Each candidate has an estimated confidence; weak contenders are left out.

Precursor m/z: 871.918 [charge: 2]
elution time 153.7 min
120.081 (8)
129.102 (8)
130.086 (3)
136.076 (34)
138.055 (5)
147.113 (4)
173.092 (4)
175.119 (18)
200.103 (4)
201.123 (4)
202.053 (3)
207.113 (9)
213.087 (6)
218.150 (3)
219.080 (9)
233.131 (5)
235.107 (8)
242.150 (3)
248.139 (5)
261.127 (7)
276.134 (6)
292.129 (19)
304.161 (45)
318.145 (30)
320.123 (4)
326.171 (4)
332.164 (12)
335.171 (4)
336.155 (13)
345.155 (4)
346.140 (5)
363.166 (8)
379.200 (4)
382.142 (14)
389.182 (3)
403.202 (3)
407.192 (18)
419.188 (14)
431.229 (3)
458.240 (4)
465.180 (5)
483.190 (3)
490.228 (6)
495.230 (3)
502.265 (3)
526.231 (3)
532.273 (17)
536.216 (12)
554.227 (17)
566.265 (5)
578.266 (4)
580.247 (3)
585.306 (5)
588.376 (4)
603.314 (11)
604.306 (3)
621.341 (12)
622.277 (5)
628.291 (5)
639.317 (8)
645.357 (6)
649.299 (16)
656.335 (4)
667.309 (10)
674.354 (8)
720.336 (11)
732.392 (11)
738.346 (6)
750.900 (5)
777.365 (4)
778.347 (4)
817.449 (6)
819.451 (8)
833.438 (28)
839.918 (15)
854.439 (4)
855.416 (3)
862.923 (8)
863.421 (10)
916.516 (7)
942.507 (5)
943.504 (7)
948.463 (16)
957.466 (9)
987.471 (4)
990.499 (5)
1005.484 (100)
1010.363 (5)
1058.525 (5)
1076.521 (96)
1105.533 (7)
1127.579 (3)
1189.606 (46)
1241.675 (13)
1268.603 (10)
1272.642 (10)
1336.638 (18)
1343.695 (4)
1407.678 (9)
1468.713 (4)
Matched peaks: 175.12: y1; 304.16: y2; 419.19: y3; 532.27: y4; 645.36: y5; 732.39: y6; 833.44: y7; 948.46: y8; 1005.48: y9; 1076.52: y10; 1189.61: y11; 1336.64: y12; 1407.68: y13; 173.09: b2; 336.16: b3; 407.19: b4; 554.23: b5; 667.31: b6; 738.35: b7; 987.47: y9-H2O; 1272.64: y12-CH4SO; 1343.70: y13-CH4SO; 318.15: b3-H2O; 389.18: b4-H2O; 490.23: b5-CH4SO; 536.22: b5-H2O; 603.31: b6-CH4SO; 649.30: b6-H2O; 674.35: b7-CH4SO; 720.34: b7-H2O; 777.37: b8-H2O; 379.20: a4; 526.23: a5; 639.32: a6; 839.92: p-CH4SO++; 201.12: int SI; 207.11: int YA-CO; 219.08: int AM[Oxidation]; 233.13: int M[Oxidation]L-CO; 235.11: int YA; 242.15: int LAG; 261.13: int M[Oxidation]L; 332.16: int AM[Oxidation]L; 382.14: int YAM[Oxidation]; 403.20: int AM[Oxidation]LA; 483.19: int TYAM[Oxidation]; 495.23: int YAM[Oxidation]L; 136.08: imm Y
Proposed peptide: ATYAM[Oxidation]LAGDTSILDER (99%)
PTMs: oxidation on M5; Molecular formula: C73H119N19O28S; Calculated monoisotopic mass: 1741.8193 Da; Explained intensity: 72%; Observed mass: 1741.821 Da; Peptide ends: one end was not made by the enzyme

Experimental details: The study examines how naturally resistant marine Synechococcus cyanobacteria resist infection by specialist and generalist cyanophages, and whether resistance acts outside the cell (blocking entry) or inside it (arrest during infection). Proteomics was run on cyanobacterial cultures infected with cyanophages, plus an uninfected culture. Sample conditions: organism: Synechococcus; treatment: cyanophage infection. For digestion, trypsin was used. Instrument and fragmentation method: Q Exactive, HCD.